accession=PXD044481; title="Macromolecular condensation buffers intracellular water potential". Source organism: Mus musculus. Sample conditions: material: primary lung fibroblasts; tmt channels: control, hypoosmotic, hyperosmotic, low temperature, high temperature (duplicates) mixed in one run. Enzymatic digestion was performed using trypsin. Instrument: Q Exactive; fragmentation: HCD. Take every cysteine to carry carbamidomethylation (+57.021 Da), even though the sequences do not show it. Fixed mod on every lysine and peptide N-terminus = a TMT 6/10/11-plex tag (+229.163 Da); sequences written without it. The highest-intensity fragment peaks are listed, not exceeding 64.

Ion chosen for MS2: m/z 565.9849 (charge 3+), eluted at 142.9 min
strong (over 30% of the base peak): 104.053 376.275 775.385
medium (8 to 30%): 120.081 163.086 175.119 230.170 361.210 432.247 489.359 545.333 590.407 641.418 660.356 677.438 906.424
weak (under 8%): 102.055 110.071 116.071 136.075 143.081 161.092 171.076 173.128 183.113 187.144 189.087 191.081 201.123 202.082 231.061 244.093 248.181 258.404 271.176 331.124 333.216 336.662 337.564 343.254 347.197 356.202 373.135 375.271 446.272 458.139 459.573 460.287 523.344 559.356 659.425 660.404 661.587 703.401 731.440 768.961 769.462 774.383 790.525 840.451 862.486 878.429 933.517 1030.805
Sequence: MALDDMISTLK, probability 99%
Modified residues: only the fixed ones | Elemental formula: C68[13C]8H132N14[15N]2O22S2 | Theoretical neutral mass: 1694.9353 Da | Matched intensity: 71% | Backbone bonds with an ion: 10 of 10 | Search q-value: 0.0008 | Protein: T-complex protein 1 subunit gamma (Cct3, P80318) | Position in protein: 128-138 | Organism: Mus musculus | Stretches of unproven order: none
Annotated peaks: y1 = 376.28 | y2 = 489.36 | y3 = 590.41 | y4 = 677.44 | y5 = 790.53 | b1 = 361.21 | b2 = 432.25 | b3 = 545.33 | b4 = 660.36 | b5 = 775.39 | b6 = 906.42 | y4-H2O = 659.43 | a1 = 333.22 | a6 = 878.43 | int. ST-CO = 161.09 | int. ST-H2O = 171.08 | int. IS-CO = 173.13 | int. IS-H2O = 183.11 | int. ST = 189.09 | int. IS = 201.12 | int. DD = 231.06 | imm M = 104.05 | cleaved tag = 230.17